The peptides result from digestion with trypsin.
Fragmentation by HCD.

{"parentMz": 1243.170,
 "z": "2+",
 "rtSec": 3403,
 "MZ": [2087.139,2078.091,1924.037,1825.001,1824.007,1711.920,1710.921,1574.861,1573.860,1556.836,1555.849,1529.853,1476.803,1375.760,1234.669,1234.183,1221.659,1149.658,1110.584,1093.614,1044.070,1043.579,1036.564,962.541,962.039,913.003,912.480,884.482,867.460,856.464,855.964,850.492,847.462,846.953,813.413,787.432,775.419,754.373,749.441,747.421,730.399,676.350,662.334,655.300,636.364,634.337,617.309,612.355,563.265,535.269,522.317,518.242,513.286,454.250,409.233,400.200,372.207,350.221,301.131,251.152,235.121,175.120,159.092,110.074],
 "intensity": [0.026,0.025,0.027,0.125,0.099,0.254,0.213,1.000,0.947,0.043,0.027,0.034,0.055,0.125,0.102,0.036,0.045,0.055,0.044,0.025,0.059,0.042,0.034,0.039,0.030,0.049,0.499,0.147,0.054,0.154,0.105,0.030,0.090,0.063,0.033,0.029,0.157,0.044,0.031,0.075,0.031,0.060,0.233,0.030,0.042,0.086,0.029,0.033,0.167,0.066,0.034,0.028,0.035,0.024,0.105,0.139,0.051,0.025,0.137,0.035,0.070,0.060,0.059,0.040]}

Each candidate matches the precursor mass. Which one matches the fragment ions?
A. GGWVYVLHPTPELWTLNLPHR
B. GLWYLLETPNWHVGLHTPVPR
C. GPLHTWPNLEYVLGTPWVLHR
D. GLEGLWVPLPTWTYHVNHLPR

Final answer: A, GGWVYVLHPTPELWTLNLPHR. Matched ions (b and y): 24 for A, 1 for B, 1 for C and 3 for D.

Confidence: very high
Identified fragments: 110.074: imm H, 159.092: imm W, 175.120: y1, 235.121: HP internal, 251.152: LH internal, 301.131: b3, 350.221: VLH internal, 372.207: a4, 400.200: b4, 409.233: y3, 513.286: YVLH internal, 522.317: y4, 535.269: a5, 563.265: b5, 634.337: a6, 636.364: y5, 662.334: b6, 730.399: y12-NH3(2+), 747.421: a7, 749.441: y6, 775.419: b7, 787.432: y13(2+), 846.953: y14-H2O(2+), 847.462: y14-H2O(2+)+i, 850.492: y7, 855.964: y14(2+), 856.464: y14(2+)+i, 884.482: a8, 912.480: b8, 962.039: y16(2+), 962.541: y16(2+)+i, 1036.564: y8, 1043.579: y17(2+), 1110.584: b10, 1149.658: y9, 1375.760: y11, 1476.803: y12, 1555.849: y13-H2O, 1556.836: y13-NH3, 1573.860: y13, 1574.861: y13+i, 1710.921: y14, 1711.920: y14+i, 1824.007: y15, 1825.001: y15+i